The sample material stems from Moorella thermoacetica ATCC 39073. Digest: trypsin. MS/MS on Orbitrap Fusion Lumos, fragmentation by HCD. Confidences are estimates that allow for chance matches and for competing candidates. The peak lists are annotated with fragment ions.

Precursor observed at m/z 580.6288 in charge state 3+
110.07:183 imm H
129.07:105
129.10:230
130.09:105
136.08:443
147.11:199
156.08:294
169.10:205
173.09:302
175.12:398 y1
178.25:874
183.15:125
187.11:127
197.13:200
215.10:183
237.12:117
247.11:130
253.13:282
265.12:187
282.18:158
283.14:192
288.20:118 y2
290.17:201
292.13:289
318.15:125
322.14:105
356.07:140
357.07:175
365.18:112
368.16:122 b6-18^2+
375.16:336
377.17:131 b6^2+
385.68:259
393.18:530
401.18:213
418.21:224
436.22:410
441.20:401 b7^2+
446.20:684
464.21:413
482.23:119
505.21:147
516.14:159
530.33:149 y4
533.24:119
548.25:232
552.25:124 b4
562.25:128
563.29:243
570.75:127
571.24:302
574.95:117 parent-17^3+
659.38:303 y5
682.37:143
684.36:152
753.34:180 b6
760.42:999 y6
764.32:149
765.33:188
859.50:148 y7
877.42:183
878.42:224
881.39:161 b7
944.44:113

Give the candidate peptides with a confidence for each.
- ERHESNQVTEELIR (0.99)

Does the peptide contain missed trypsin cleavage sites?
The enzyme failed to cut after R2, giving a count of 1.

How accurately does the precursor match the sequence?
Taking 580.6272 as the calculated m/z, the error equals +2.7 ppm.